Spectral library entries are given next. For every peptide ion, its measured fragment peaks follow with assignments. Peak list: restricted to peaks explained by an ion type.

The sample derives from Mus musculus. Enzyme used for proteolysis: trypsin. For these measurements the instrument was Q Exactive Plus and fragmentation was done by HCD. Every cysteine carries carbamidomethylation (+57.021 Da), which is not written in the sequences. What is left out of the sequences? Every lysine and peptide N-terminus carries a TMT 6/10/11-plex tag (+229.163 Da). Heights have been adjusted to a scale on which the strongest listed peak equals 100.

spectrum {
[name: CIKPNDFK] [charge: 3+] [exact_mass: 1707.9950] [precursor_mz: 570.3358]
# MZ	int	Ion
120.080	3	F immonium
230.169	100	intact tag
362.204	10	a1
376.274	22	y1
390.198	24	b1
430.773	17	b3 2+
475.288	6	a2
503.282	11	b2
523.341	34	y2
536.320	3	b5 2+
564.659	8	p-NH3 3+
593.833	29	b6 2+
603.862	8	y6 2+
638.367	4	y3
660.402	4	y7 2+
849.461	30	y5
860.536	3	b3
}
Assignment confidence: confident